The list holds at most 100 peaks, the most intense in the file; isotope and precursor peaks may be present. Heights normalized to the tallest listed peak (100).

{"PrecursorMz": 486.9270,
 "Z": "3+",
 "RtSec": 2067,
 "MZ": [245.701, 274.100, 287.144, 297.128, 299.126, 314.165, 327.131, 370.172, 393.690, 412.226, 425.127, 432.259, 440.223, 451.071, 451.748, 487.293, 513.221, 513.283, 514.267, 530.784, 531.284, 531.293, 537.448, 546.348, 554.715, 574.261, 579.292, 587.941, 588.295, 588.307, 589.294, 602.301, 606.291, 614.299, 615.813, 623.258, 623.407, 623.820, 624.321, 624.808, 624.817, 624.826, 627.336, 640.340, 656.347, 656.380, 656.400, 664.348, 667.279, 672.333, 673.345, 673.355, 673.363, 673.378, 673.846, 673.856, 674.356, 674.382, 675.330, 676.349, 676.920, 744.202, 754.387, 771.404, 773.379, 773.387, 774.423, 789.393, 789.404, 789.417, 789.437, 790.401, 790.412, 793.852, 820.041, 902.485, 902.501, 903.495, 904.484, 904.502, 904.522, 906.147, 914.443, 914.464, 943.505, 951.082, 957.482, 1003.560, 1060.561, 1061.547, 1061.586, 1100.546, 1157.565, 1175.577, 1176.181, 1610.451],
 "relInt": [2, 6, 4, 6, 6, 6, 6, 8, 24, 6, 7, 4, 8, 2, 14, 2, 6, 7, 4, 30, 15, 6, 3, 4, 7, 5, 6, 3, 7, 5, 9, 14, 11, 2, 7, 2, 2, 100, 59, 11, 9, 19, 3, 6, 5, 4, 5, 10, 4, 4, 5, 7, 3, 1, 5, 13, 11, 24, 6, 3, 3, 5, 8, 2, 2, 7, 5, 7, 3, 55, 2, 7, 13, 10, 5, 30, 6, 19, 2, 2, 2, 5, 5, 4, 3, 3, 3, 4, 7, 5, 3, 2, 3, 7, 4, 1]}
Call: LVADGTIDELREK (99%)
Elemental formula: C62H107N17O23
Monoisotopic mass: 1457.7726 Da
Precursor mass error: -9.2 ppm
Explained intensity: 42%
Bonds covered: 10 of 12
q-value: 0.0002
From protein: Trehalose/maltose import ATP-binding protein MalK (NEF87_000752, A0ABY6HQ13)
Protein's organism: Candidatus Lokiarchaeum
Residues whose order the peaks leave open: R11-K13
Fragment assignments: y3 at 432.26 | y5 at 674.38 | y6 at 789.40 | y7 at 902.50 | y7(2+) at 451.75 | y8 at 1003.56 | y9 at 1060.56 | y9(2+) at 530.78 | y10 at 1175.58 | y10(2+) at 588.30 | y11(2+) at 623.82 | y12(2+) at 673.36 | b9 at 914.44 | y5-H2O at 656.38 | y6-H2O at 771.40 | y10-H2O at 1157.57 | y10-H2O(2+) at 579.29 | y12-H2O(2+) at 664.35 | internal DGT at 274.10 | y9(2+) isotope at 531.28 | y11(2+) isotope at 624.32 | y11(2+) 2nd isotope at 624.82 | y11(2+) 2nd isotope at 624.83

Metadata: Species: Candidatus Lokiarchaeum ossiferum. Experimental condition: material: formaldehyde-crosslinked cell lysate; treatment: anti-Lokiactin antibody pull-down; extract: immunoprecipitation, on-bead digest. Protease used: trypsin. Instrument = timsTOF HT.